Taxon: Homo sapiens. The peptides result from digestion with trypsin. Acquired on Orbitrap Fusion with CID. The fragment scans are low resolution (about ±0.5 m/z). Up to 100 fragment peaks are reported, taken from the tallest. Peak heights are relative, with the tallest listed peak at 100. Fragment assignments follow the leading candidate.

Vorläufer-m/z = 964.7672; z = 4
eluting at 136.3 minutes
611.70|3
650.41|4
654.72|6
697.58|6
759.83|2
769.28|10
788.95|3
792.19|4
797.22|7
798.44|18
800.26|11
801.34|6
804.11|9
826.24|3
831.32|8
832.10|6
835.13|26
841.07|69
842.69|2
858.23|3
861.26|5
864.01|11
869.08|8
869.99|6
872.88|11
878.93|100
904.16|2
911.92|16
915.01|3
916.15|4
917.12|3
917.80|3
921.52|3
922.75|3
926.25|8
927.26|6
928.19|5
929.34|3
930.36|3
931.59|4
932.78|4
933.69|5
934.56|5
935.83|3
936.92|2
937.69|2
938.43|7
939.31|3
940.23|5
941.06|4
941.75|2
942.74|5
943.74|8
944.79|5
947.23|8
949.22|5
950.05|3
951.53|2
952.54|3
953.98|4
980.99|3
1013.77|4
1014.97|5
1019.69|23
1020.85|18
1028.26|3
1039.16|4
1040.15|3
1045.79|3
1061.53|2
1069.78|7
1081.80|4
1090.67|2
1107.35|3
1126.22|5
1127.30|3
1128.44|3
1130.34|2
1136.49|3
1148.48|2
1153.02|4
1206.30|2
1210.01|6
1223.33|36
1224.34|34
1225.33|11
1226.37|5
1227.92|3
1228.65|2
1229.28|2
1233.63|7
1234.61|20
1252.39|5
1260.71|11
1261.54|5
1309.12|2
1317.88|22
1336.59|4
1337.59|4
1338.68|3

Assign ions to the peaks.
841.07 → b(17)+++
1223.33 → y(11)+
1224.34 → y(11)+ 13C
1019.69 → y(23)+++
800.26 → b(6)+
1260.71 → b(17)++
769.28 → b(15)+++
926.25 → y(8)+
797.22 → y(7)+
801.34 → b(6)+ 13C
927.26 → y(8)+ 13C
1337.59 → y(12)+ 13C
1336.59 → y(12)+

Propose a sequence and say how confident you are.
[TMT6plex]-ALAEADSTK[TMT6plex]K[TMT6plex]EEETNSQLPSLEFLSSTSR (confidence 99%)

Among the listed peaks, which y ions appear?
y7, y8, y11, y12 and y23.